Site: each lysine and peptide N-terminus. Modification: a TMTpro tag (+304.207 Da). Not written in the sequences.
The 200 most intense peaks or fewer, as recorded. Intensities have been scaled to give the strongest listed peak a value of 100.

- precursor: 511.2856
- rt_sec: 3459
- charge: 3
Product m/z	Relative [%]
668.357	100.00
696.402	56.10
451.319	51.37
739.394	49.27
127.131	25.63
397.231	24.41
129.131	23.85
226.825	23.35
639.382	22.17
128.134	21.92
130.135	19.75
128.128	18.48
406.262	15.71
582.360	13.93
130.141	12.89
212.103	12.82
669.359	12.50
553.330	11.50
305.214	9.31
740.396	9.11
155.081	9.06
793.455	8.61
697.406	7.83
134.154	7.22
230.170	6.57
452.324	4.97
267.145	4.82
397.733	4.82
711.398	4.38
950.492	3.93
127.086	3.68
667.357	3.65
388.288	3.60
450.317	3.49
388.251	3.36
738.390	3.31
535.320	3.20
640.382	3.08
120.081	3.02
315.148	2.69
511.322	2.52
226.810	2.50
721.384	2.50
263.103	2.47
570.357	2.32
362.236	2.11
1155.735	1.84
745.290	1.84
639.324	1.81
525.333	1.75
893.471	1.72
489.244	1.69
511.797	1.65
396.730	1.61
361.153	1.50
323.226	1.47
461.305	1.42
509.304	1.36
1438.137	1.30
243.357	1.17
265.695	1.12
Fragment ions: 120.08 [immonium F] | 127.09 [int. PG-CO] | 127.13 [reporter ion] | 128.13 [reporter ion] | 128.13 [reporter ion] | 129.13 [reporter ion] | 130.14 [reporter ion] | 130.14 [reporter ion] | 134.15 [reporter ion] | 155.08 [int. PG] | 212.10 [int. PGG] | 263.10 [int. FD] | 305.21 [cleaved tag] | 397.23 [y5^2] | 397.73 [y5^2+i] | 406.26 [b1] | 451.32 [y1] | 452.32 [y1+i] | 525.33 [a2] | 535.32 [b2-H2O] | 553.33 [b2] | 582.36 [y2] | 639.38 [y3] | 640.38 [y3+i] | 668.36 [b3] | 669.36 [b3+i] | 696.40 [y4] | 697.41 [y4+i] | 711.40 [a4] | 721.38 [b4-H2O] | 739.39 [b4] | 740.40 [b4+i] | 793.46 [y5] | 893.47 [b6] | 950.49 [b7]
Plausible peptides:
- TFDAPGGMK: 0.99
Mods: only the fixed ones; Molecular formula: C56[13C]14H112N12[15N]4O19S; Theoretical neutral mass: 1530.8361 Da; Mass error: -0.8 ppm; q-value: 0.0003; Order taken from the database: none

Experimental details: Protease used: trypsin. The instrument used was Orbitrap Fusion Lumos.